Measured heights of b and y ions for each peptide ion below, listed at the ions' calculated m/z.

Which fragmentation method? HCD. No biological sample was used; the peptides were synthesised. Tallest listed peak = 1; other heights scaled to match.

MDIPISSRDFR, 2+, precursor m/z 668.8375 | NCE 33
[175.1190 0.080] y1
[247.0747 0.130] b2
[322.1874 1.000] y2
[360.1588 0.030] b3
[437.2143 0.010] y3
[457.2115 0.010] b4
[489.2618 0.160] y8^2+
[545.8038 0.720] y9^2+
[767.3795 0.010] y6
[880.4636 0.010] y7
[977.5163 0.060] y8
[1015.4877 0.420] b9

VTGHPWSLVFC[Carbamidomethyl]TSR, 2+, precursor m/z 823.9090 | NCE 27
[175.1190 0.020] y1
[395.2037 0.410] b4
[492.2565 0.010] b5
[523.2293 0.020] y4
[578.2844 0.100] y9^2+
[626.8108 0.110] y10^2+
[670.2977 0.100] y5
[678.3358 0.020] b6
[695.3403 0.070] y11^2+
[723.8510 0.090] y12^2+
[769.3661 0.060] y6
[774.3748 0.060] y13^2+
[878.4519 0.010] b8
[882.4502 0.070] y7
[969.4822 0.110] y8
[977.5203 0.020] b9
[1155.5615 0.080] y9
[1252.6143 1.000] y10

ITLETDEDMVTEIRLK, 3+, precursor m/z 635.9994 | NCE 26
[147.1128 0.020] y1
[215.1390 0.280] b2
[416.2980 0.030] y3
[457.2657 0.020] b4
[529.3820 0.040] y4
[617.3290 0.050] y10^2+
[658.4246 0.030] y5
[674.8425 0.060] y11^2+
[725.3663 0.350] y12^2+
[759.4723 0.130] y6
[789.8876 0.440] y13^2+
[846.4296 1.000] y14^2+
[858.5407 0.050] y7
[896.9535 0.500] y15^2+
[917.4099 0.020] b8
[989.5812 0.030] y8
[1104.6082 0.020] y9

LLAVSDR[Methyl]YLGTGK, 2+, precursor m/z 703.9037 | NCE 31
[147.1128 0.260] y1
[204.1343 0.460] y2
[227.1754 0.620] b2
[298.2125 0.430] b3
[305.1819 0.100] y3
[362.2034 0.270] y4
[555.3011 0.220] y10^2+
[590.8196 0.760] y11^2+
[647.3617 0.530] y12^2+
[808.4676 0.270] y7
[1010.5266 0.690] y9
[1045.6040 0.290] b9
[1102.6255 0.280] b10
[1109.5950 0.250] y10
[1180.6321 1.000] y11
[1203.6732 0.240] b11
[1260.6947 0.100] b12

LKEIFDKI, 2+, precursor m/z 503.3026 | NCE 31
[132.1019 0.160] y1
[242.1863 0.430] b2
[260.1969 0.430] y2
[371.2289 0.410] b3
[375.2238 0.260] y3
[437.7553 0.080] b7^2+
[446.7606 0.600] y7^2+
[484.3130 0.100] b4
[522.2922 0.430] y4
[631.3813 0.070] b5
[635.3763 0.330] y5
[746.4083 0.520] b6
[764.4189 1.000] y6
[874.5033 0.100] b7
[892.5139 0.390] y7

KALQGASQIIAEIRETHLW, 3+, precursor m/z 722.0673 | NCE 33
[200.1394 0.293] b2
[205.0972 1.000] y1
[285.1739 0.034] b6^2+
[313.2234 0.328] b3
[318.1812 0.966] y2
[328.6899 0.052] b7^2+
[392.7192 0.138] b8^2+
[449.2613 0.155] b9^2+
[455.2401 0.138] y3
[477.7614 0.155] y7^2+
[498.3035 0.052] b5
[505.8033 0.069] b10^2+
[556.2878 0.069] y4
[569.3406 0.121] b6
[577.8013 0.052] y9^2+
[634.3433 0.086] y10^2+
[656.3726 0.086] b7
[685.3304 0.017] y5
[690.8853 0.034] y11^2+
[740.4357 0.069] b14^2+
[754.9146 0.017] y12^2+
[784.4312 0.379] b8
[798.4307 0.069] y13^2+
[804.9570 0.138] b15^2+
[855.4809 0.707] b16^2+
[862.4600 0.224] y15^2+
[897.5153 0.328] b9
[924.0103 0.862] b17^2+
[926.4892 0.121] y16^2+
[954.5156 0.103] y7
[980.5524 0.086] b18^2+
[983.0312 0.086] y17^2+
[1010.5993 0.052] b10
[1018.5498 0.069] y18^2+
[1081.6365 0.034] b11
[1083.5582 0.103] y8
[1154.5953 0.190] y9
[1267.6793 0.017] y10

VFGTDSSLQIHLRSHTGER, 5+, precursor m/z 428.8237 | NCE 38
[175.1190 0.810] y1
[247.1441 0.330] b2
[304.1656 0.180] b3
[361.1830 0.260] y3
[364.8601 0.240] y9^3+
[405.2133 0.070] b4
[421.7150 0.240] y7^2+
[462.2307 0.280] y4
[478.2570 0.540] y8^2+
[520.2402 0.070] b5
[546.7865 1.000] y9^2+
[599.2896 0.160] y5
[603.3286 0.740] y10^2+
[649.8406 0.070] b12^2+
[667.3578 0.630] y11^2+
[686.3217 0.340] y6
[723.8998 0.130] y12^2+
[767.4158 0.100] y13^2+
[810.9319 0.030] y14^2+

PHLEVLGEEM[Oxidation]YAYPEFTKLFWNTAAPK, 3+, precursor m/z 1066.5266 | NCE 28
[147.1128 0.110] y1
[235.1190 1.000] b2
[244.1656 0.740] y2
[315.2027 0.180] y3
[348.2030 0.200] b3
[477.2456 0.290] b4
[487.2875 0.100] y5
[576.3140 0.320] b5
[601.3304 0.070] y6
[657.8054 0.120] b11^2+
[689.3981 0.350] b6
[693.3239 0.120] b12^2+
[712.3903 0.060] y12^2+
[746.4196 0.110] b7
[787.4097 0.140] y7
[825.4379 0.240] y14^2+
[875.4622 0.140] b8
[906.9696 0.160] y15^2+
[934.4781 0.170] y8
[1004.5048 0.130] b9
[1024.0198 0.070] y17^2+
[1047.5621 0.200] y9
[1151.5402 0.100] b10
[1255.0908 0.130] y21^2+
[1311.6329 0.070] y22^2+
[1385.6406 0.160] b12
[1406.6700 0.180] b23^2+
[1423.7732 0.080] y12
[1548.7039 0.230] b13
[1649.8687 0.340] y14

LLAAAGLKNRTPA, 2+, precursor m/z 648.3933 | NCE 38
[187.1077 0.320] y2
[227.1754 1.000] b2
[288.1554 0.030] y3
[298.2125 0.620] b3
[343.7008 0.050] y6^2+
[369.2496 0.130] b4
[400.2429 0.050] y7^2+
[428.7536 0.180] y8^2+
[440.2867 0.020] b5
[444.2565 0.080] y4
[464.2722 0.340] y9^2+
[497.3082 0.050] b6
[499.7907 0.380] y10^2+
[504.8193 0.040] b10^2+
[535.3093 0.480] y11^2+
[555.3431 0.040] b11^2+
[558.2994 0.310] y5
[591.8513 0.220] y12^2+
[686.3944 0.460] y6
[799.4785 0.170] y7
[856.4999 0.830] y8
[927.5370 0.670] y9
[998.5742 0.510] y10
[1008.6313 0.010] b10
[1069.6113 0.830] y11
[1109.6790 0.020] b11
[1182.6953 0.040] y12

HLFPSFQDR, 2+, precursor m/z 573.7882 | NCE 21
[175.1190 0.060] y1
[251.1503 1.000] b2
[375.1825 0.030] y6^2+
[398.2187 0.390] b3
[448.7167 0.020] y7^2+
[652.3049 0.020] y5
[749.3577 0.600] y6
[896.4261 0.930] y7
[972.4574 0.030] b8
[1009.5101 0.140] y8